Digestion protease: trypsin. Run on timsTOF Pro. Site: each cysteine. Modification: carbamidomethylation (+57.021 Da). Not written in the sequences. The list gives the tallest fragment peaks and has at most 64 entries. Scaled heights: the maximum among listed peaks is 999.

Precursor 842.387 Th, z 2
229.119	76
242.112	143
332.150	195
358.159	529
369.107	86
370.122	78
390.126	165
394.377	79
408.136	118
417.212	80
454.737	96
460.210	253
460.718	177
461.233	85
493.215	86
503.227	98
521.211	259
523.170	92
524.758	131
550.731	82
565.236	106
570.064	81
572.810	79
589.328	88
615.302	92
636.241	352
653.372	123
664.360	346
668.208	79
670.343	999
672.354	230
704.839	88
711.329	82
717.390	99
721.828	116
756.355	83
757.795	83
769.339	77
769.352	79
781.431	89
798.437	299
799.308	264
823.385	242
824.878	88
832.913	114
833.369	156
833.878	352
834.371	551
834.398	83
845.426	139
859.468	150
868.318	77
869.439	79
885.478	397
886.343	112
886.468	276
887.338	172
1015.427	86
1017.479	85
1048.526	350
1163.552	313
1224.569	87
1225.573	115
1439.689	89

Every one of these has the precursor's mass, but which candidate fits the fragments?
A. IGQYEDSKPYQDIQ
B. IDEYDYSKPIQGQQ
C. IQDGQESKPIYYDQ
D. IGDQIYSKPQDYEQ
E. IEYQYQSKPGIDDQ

Chosen: B (IDEYDYSKPIQGQQ). b and y ions matched in the spectrum: 1 for A, 13 for B, 2 for C, 2 for D and 1 for E.

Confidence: 99%
Peak labels:
- 229.119: b2
- 332.150: y3
- 358.159: b3
- 390.126: int. DEY-H2O
- 408.136: int. DEY
- 460.210: y4
- 521.211: b4
- 636.241: b5
- 670.343: y6
- 769.352: b13++
- 781.431: y7-NH3
- 798.437: y7
- 799.308: b6
- 833.369: parent-H2O++
- 833.878: parent-NH3++
- 868.318: b7-H2O
- 885.478: y8
- 886.343: b7
- 1048.526: y9
- 1163.552: y10
- 1224.569: b10
- 1225.573: b10 isotope